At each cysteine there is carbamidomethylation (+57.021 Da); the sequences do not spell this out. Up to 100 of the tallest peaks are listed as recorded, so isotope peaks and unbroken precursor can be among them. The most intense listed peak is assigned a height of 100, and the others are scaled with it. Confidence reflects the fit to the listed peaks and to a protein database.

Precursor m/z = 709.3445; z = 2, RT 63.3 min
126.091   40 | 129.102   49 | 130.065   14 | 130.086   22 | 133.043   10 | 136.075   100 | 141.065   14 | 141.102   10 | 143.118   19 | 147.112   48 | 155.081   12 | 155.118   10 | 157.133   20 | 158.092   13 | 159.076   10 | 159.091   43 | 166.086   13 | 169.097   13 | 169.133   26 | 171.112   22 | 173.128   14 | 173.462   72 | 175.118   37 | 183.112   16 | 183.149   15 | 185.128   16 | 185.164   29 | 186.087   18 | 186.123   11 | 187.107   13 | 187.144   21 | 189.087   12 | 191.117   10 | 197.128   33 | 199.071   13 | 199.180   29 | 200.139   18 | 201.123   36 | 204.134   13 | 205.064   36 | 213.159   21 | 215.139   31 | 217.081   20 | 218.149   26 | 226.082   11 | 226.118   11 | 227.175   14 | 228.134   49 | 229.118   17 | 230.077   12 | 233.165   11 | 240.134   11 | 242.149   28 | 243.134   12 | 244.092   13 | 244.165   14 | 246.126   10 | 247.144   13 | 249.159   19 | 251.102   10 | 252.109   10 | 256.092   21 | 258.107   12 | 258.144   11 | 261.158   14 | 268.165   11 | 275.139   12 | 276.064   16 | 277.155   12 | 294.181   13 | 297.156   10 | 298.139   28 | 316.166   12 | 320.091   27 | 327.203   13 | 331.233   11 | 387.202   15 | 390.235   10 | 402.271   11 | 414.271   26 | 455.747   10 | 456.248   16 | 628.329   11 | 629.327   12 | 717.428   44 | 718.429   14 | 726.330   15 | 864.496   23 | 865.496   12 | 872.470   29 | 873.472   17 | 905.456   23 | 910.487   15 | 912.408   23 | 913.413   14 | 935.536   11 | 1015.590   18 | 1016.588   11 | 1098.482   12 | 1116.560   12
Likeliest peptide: M[+15.9949]GDYAFPAFALAK
Confidence in the match: confident, 99%
Next best: none in contention
Monoisotopic mass: 1416.6748 Da
Precursor mass error: -0.2 ppm
Intensity explained: 28%
Bonds covered: 9 of 12
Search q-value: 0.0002
Neutral mass: 1416.674 Da
Peak assignments:
129.102  y1-H2O
130.086  y1-NH3
136.075  Y immonium
141.065  b2-CH4SO
147.112  y1
200.139  y2-H2O
201.123  y2-NH3
205.064  b2
218.149  y2
256.092  b3-CH4SO
316.166  internal AFP
320.091  b3
331.233  y3
387.202  internal AFPA
402.271  y4
717.428  y7
718.429  y7 isotope
864.496  y8
865.496  y8 isotope
935.536  y9

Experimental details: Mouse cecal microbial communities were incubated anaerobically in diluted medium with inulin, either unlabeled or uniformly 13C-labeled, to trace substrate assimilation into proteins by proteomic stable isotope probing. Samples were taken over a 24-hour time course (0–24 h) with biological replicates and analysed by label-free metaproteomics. Proteins were proteolysed with trypsin. Precursors were fragmented using HCD; instrument: Orbitrap Fusion.